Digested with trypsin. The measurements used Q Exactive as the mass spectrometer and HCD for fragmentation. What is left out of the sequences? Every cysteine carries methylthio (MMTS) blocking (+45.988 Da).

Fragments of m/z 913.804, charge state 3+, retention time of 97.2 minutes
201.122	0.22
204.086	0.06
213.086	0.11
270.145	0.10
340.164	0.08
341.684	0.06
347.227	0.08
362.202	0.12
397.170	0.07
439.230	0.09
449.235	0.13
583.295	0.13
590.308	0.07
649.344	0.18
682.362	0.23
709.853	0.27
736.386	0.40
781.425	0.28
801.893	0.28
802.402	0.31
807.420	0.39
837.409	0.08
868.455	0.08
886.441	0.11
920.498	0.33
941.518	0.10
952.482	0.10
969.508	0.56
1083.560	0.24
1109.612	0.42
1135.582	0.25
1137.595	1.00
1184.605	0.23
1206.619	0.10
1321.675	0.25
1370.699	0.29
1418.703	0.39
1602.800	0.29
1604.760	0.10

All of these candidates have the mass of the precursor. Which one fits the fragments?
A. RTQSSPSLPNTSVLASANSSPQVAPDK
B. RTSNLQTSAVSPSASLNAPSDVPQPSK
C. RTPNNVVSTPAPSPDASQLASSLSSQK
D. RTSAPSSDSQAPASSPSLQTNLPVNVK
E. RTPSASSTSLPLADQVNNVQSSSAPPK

Option: C; peptide: RTPNNVVSTPAPSPDASQLASSLSSQK. Matches (b and y ions) = 0 for A, 0 for B, 21 for C, 1 for D and 0 for E.

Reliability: confident, 99%
Identified fragments:
362.202	y3
449.235	y4
649.344	y6
736.386	y7
807.420	y8
920.498	y9
1135.582	y11
1206.619	y12
1418.703	y14
709.853	y14^2
1602.800	y16
801.893	y16^2
837.409	y17^2
583.295	b5
682.362	b6
341.684	b6^2
781.425	b7
868.455	b8
969.508	b9
1137.595	b11
1321.675	b13
1184.605	y24-NH3^2
952.482	b9-NH3
201.122	internal SL
213.086	internal PD
270.145	internal TPA
397.170	internal PSPD
802.402	y16^2 isotope